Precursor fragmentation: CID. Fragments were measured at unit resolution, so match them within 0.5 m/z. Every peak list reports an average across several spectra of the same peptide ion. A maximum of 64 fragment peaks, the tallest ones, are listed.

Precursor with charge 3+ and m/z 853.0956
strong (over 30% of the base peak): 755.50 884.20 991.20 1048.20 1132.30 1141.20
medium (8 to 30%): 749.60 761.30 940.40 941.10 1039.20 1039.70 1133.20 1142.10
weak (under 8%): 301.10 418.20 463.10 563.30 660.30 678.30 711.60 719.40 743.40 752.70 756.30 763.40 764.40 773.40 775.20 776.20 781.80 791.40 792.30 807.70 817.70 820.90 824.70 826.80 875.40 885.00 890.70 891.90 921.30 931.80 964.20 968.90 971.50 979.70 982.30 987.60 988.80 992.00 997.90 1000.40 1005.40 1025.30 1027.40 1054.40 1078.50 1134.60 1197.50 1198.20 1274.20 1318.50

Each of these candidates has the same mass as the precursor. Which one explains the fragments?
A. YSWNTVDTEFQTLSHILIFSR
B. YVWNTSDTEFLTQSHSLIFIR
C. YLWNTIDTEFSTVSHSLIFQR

Answer: C

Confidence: 99%
Identified fragments: 563.30 = y4, 763.40 = y6, 987.60 = y8, 711.60 = y12 2+, 776.20 = y13 2+, 884.20 = y15 2+, 940.40 = y16 2+, 991.20 = y17 2+, 1048.20 = y18 2+, 1141.20 = y19 2+, 761.30 = y19 3+, 463.10 = b3, 678.30 = b5, 791.40 = b6, 997.90 = b17 2+, 1039.20 = y18-H2O 2+, 1132.30 = y19-H2O 2+, 660.30 = b5-H2O, 773.40 = b6-H2O, 792.30 = b6 isotope